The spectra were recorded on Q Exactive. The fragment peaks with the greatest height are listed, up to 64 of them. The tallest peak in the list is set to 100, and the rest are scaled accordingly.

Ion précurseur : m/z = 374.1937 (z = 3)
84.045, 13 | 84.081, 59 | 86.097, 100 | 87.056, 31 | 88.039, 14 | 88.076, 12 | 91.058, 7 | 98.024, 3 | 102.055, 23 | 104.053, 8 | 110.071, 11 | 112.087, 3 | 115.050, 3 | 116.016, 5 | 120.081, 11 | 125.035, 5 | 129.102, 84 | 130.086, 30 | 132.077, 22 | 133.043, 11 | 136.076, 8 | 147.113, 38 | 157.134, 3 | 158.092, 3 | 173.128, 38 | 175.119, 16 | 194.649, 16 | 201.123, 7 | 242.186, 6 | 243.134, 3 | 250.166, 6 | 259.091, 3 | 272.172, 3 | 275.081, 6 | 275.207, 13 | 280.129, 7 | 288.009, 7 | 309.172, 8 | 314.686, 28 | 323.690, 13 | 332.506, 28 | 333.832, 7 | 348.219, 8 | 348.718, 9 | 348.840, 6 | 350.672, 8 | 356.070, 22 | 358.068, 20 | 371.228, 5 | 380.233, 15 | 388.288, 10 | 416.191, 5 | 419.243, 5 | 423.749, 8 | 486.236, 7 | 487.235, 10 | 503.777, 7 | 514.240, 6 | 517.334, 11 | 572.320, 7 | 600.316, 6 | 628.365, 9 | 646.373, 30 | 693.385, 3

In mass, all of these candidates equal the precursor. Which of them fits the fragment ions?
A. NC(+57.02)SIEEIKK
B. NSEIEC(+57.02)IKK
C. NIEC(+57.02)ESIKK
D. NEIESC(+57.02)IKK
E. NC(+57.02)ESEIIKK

NC(+57.02)SIEEIKK, candidate A. Series b and y, matched ions: 10 for A, 5 for B, 5 for C, 6 for D and 7 for E.

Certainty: near certain
Peak identities:
- imm(E-H2O), 84.045
- imm(K-NH3), 84.081
- imm(L/I), 86.097
- a1, 87.056
- imm(E), 102.055
- y1-H2O, 129.102
- y1-NH3, 130.086
- imm(C(cam)), 133.043
- y1, 147.113
- y3 2+, 194.649
- y4-H2O 2+, 250.166
- b2, 275.081
- y2, 275.207
- y5-H2O 2+, 314.686
- y5 2+, 323.690
- y6-H2O 2+, 371.228
- y6 2+, 380.233
- y3, 388.288
- y7 2+, 423.749
- y4, 517.334
- y5-H2O, 628.365
- y5, 646.373